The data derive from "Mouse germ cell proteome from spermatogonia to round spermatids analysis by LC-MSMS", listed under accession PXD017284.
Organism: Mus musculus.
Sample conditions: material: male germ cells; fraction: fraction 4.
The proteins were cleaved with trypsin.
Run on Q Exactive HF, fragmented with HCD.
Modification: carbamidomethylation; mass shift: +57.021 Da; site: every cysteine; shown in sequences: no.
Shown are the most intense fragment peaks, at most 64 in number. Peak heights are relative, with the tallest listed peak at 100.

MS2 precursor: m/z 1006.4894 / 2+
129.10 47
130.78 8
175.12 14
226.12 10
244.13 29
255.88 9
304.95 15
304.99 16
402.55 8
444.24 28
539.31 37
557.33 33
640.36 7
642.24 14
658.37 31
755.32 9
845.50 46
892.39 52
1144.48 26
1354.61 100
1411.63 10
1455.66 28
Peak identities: y1 = 175.12 | DK internal = 244.13 | b4 = 444.24 | b5-18 = 539.31 | b5 = 557.33 | b6-18 = 640.36 | y4 = 642.24 | b6 = 658.37 | y6 = 892.39 | y8 = 1144.48 | y10 = 1354.61 | y11 = 1455.66
Sequences that fit:
1) VTDKLTPIHDHIFCCR, 0.90
Modifications: only the fixed ones | Monoisotopic mass: 2010.9768 Da | Intensity explained: 69% | Cleavages seen: 7 of 15 | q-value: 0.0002 | Source protein: Proteasome subunit beta type-6 (Psmb6, Q60692) | Location: 63-78 | Measured neutral mass: 2010.964 Da